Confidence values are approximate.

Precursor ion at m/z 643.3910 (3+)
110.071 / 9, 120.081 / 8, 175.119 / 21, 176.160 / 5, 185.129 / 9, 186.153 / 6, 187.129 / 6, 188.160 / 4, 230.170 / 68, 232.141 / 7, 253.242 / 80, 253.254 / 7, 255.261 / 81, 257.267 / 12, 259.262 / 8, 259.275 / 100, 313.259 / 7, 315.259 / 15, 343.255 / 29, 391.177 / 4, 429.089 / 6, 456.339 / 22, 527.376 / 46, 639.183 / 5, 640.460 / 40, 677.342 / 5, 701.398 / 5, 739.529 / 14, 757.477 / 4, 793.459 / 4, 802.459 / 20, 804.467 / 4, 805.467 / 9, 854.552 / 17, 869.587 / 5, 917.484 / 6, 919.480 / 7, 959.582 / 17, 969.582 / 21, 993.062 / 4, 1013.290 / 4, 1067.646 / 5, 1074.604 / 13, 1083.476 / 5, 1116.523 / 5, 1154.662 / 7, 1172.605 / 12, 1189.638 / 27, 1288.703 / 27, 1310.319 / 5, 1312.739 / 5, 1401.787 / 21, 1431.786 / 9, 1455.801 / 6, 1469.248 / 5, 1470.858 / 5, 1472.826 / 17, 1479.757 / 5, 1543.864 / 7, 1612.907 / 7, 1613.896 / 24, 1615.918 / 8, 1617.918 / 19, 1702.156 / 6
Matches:
- [TMT6plex]-LLALVDDGQIK[TMT6plex]ER (secure, 99%)
Modifications: a TMT 6/10/11-plex tag on the N-terminus and a TMT 6/10/11-plex tag on K11 | Calculated monoisotopic mass: 1927.1508 Da | Explained intensity: 45% | Bonds covered: 9 of 12 | Source protein: Fibronectin type-III domain-containing protein (MGAL_10B018343, A0A8B6G0F8) | Location: 1426-1438 | Organism: Mytilus galloprovincialis | Precursor neutral mass: 1927.151 Da
Interpreted peaks: 175.119 [y1], 230.170 [tag ion], 315.259 [a1], 343.255 [b1], 456.339 [b2], 527.376 [b3], 640.460 [b4], 701.398 [y10²⁺], 739.529 [b5], 757.477 [y4-NH3], 793.459 [y12²⁺], 854.552 [b6], 959.582 [y6], 969.582 [b7], 1074.604 [y7], 1154.662 [b9], 1172.605 [y8-NH3], 1189.638 [y8], 1288.703 [y9], 1401.787 [y10], 1455.801 [y11-NH3], 1472.826 [y11]

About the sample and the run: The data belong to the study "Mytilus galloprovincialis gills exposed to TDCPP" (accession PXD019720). The sample comes from Mytilus galloprovincialis. Sample details: run type: fraction series; material: gills; mixed conditions: control, solvent control (acetone) and TDCPP 10 µg/L at 7 and 28 days; extract: high pH reversed-phase peptide fraction; fraction: fraction 5. Proteins were subjected to digestion with trypsin. For these measurements the instrument was LTQ Orbitrap Elite.